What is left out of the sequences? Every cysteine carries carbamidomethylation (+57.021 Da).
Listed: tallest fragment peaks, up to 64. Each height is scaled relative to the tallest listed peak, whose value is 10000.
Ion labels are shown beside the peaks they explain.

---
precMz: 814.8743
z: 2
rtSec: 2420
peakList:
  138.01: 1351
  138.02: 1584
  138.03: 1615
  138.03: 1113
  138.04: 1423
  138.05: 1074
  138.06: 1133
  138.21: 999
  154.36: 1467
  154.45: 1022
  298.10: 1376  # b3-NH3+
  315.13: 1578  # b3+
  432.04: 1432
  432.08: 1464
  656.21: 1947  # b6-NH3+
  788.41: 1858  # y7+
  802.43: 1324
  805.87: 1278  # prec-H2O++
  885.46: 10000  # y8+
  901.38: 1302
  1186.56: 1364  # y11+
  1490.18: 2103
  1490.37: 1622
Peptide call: QGEQDDAPPTTVENK (confidence 0.90)
Explained intensity: 47%
Backbone bonds with an ion: 4 of 14
Observed mass: 1627.734 Da
Order not fixed by the main ion series: Q1-E3, D5-A7, P9-K15

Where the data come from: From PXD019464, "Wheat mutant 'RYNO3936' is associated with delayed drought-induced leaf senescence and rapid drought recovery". Species sampled: Triticum aestivum. Wheat mutant RYNO3936 and its wild-type parent Tugela DN were subjected to water deficit stress and re-watering. Leaf proteomes were compared over time (day 0, 7, 14, 21) by iTRAQ LC-MS. Sample conditions: material: leaf. Enzymatic digestion was performed using trypsin. Mass spectrometer: Orbitrap Fusion.